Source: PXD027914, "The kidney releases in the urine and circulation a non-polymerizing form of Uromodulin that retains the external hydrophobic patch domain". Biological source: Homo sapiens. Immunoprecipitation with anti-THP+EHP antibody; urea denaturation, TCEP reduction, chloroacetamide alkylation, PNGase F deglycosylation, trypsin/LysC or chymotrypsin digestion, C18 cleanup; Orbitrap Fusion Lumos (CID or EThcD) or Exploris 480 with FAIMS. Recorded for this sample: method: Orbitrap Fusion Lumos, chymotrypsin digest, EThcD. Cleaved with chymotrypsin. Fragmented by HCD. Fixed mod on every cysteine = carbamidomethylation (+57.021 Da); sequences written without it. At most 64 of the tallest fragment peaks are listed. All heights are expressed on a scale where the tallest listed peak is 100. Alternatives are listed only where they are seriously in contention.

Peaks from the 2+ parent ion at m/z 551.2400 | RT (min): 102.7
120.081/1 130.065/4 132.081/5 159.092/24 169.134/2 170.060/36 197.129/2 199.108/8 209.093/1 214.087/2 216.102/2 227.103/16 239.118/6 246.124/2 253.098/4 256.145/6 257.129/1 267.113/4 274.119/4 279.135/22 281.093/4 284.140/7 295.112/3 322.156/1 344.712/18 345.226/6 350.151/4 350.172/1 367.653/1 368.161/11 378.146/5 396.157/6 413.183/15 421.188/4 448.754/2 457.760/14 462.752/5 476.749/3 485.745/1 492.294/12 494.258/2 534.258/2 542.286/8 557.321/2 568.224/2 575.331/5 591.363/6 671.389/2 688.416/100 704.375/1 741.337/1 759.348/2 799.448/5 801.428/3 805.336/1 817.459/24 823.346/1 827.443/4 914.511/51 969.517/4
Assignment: SWFM[Oxidation]PSAPY (probable, 90%)
Elemental formula: C53H68N10O14S | Monoisotopic mass: 1100.4637 Da | Precursor mass error: +1.6 ppm | Bonds covered: 5 of 8 | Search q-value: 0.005 | Protein match: Apolipoprotein D (APOD, P05090) | Species: Homo sapiens | Order not shown by the fragments: S1-W2, P5-S6, P8-Y9
Peak identities: {"Imm-F": 120.081, "Imm-W": 159.092, "a2": 246.124, "b2": 274.119, "y2": 279.135, "y3": 350.172, "b3": 421.188, "y5": 534.258, "b4": 568.224, "b7-CH4SO": 759.348, "b7-H2O": 805.336, "b7": 823.346}